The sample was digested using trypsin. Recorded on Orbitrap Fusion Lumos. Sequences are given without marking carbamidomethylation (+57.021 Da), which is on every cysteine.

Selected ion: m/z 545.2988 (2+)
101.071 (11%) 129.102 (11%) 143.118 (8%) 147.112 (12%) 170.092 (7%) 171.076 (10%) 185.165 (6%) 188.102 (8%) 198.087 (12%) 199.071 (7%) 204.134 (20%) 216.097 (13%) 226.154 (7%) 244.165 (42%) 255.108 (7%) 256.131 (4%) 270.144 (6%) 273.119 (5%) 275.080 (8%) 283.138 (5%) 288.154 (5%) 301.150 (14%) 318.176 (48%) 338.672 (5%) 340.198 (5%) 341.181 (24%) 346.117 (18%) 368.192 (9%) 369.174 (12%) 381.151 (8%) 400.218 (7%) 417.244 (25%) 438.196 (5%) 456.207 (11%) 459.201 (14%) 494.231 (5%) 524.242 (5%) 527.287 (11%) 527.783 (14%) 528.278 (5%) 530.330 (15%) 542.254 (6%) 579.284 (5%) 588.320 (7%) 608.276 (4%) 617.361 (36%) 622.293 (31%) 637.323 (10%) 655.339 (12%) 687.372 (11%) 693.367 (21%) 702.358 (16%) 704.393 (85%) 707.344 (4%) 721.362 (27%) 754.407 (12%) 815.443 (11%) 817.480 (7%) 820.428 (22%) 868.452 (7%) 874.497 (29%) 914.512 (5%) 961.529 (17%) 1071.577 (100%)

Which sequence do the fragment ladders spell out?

The precursor ion at m/z 545.2988 carries charge 2+, so its neutral mass is 1088.583 Da.

Start at 19.018 (water plus a proton) and follow the y series from the C-terminus:
y1 147.112: +128.094 = K
y2 204.134: +57.022 = G
y3 318.176: +114.042 = N
y4 417.244: +99.068 = V
y5 530.330: +113.086 = L/I
y6 617.361: +87.031 = S
y7 704.393: +87.032 = S
y8 817.480: +113.087 = L/I
y9 874.497: +57.017 = G
y10 961.529: +87.032 = S
Taking the last y ion from MH+ leaves 128.06 = Q

Start at 1.007 (a proton) and follow the b series from the N-terminus:
b2 216.097: +215.090 = a gap, perhaps N + T, or Q + S
b3 273.119: +57.022 = G

The peptide matched here is QSGLSSLVNGK; its mass is calculated as 1088.583 Da. The ladders do not distinguish L from I.

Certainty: 99%
Peak labels: 101.071: a1, 129.102: y1-H2O, 147.112: y1, 188.102: a2, 198.087: b2-H2O, 199.071: b2-NH3, 204.134: y2, 216.097: b2, 255.108: b3-H2O, 270.144: int LSS-H2O, 273.119: b3, 288.154: int LSS, 301.150: y3-NH3, 318.176: y3, 368.192: b4-H2O, 369.174: b4-NH3, 400.218: y4-NH3, 417.244: y4, 456.207: b5-NH3, 530.330: y5, 542.254: b6-H2O, 617.361: y6, 655.339: b7-H2O, 687.372: y7-NH3, 704.393: y7, 754.407: b8-H2O, 817.480: y8, 868.452: b9-H2O, 874.497: y9, 961.529: y10